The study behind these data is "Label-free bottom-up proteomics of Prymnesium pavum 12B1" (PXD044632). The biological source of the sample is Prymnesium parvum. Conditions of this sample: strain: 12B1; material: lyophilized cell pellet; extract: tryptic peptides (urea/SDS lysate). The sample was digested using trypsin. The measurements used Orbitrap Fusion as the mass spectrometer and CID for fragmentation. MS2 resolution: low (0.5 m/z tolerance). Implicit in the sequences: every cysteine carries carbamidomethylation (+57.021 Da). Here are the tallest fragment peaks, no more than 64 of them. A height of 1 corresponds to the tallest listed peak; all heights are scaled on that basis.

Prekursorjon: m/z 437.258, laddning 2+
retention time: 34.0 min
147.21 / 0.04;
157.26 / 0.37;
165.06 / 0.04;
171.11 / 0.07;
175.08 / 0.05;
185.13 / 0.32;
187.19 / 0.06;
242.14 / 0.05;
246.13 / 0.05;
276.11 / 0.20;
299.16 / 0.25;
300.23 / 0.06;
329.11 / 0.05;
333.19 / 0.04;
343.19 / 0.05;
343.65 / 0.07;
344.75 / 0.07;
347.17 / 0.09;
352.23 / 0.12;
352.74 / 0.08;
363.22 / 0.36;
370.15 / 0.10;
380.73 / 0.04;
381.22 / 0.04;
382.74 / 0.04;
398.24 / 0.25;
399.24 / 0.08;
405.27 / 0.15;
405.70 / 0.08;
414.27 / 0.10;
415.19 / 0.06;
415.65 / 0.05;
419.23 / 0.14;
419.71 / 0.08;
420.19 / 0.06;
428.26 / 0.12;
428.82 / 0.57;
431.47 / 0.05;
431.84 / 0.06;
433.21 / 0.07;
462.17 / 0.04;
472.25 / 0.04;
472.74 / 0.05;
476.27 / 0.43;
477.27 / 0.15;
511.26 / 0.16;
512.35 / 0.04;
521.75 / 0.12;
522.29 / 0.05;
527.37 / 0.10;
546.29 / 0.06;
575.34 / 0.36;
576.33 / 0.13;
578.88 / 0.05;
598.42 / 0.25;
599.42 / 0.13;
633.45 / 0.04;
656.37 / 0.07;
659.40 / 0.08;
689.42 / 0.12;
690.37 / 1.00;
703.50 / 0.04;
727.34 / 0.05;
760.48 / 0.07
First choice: LGQVISTR (prob. 0.99)
PTMs: none; Monoisotopic mass: 872.5080 Da; Matched intensity: 41%; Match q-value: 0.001; Protein match: ABC1 atypical kinase-like domain-containing protein (AB1Y20_015845, A0AB34JZP6); Location: 225-232; Species: Prymnesium parvum
Annotation:
147.21 / 0.04 = n/a;
157.26 / 0.37 = n/a;
165.06 / 0.04 = n/a;
171.11 / 0.07 = b2;
175.08 / 0.05 = y1;
185.13 / 0.32 = n/a;
187.19 / 0.06 = n/a;
242.14 / 0.05 = n/a;
246.13 / 0.05 = n/a;
276.11 / 0.20 = y2;
299.16 / 0.25 = b3;
300.23 / 0.06 = n/a;
329.11 / 0.05 = n/a;
333.19 / 0.04 = n/a;
343.19 / 0.05 = n/a;
343.65 / 0.07 = n/a;
344.75 / 0.07 = n/a;
347.17 / 0.09 = n/a;
352.23 / 0.12 = y6++;
352.74 / 0.08 = n/a;
363.22 / 0.36 = y3;
370.15 / 0.10 = n/a;
380.73 / 0.04 = y7++;
381.22 / 0.04 = b4-NH3;
382.74 / 0.04 = n/a;
398.24 / 0.25 = b4;
399.24 / 0.08 = b4 M+1;
405.27 / 0.15 = n/a;
405.70 / 0.08 = n/a;
414.27 / 0.10 = n/a;
415.19 / 0.06 = n/a;
415.65 / 0.05 = n/a;
419.23 / 0.14 = n/a;
419.71 / 0.08 = n/a;
420.19 / 0.06 = n/a;
428.26 / 0.12 = precursor-H2O++;
428.82 / 0.57 = n/a;
431.47 / 0.05 = n/a;
431.84 / 0.06 = n/a;
433.21 / 0.07 = n/a;
462.17 / 0.04 = n/a;
472.25 / 0.04 = n/a;
472.74 / 0.05 = n/a;
476.27 / 0.43 = y4;
477.27 / 0.15 = y4 M+1;
511.26 / 0.16 = b5;
512.35 / 0.04 = b5 M+1;
521.75 / 0.12 = n/a;
522.29 / 0.05 = n/a;
527.37 / 0.10 = n/a;
546.29 / 0.06 = n/a;
575.34 / 0.36 = y5;
576.33 / 0.13 = y5 M+1;
578.88 / 0.05 = n/a;
598.42 / 0.25 = b6;
599.42 / 0.13 = b6 M+1;
633.45 / 0.04 = n/a;
656.37 / 0.07 = n/a;
659.40 / 0.08 = n/a;
689.42 / 0.12 = n/a;
690.37 / 1.00 = n/a;
703.50 / 0.04 = y6;
727.34 / 0.05 = n/a;
760.48 / 0.07 = y7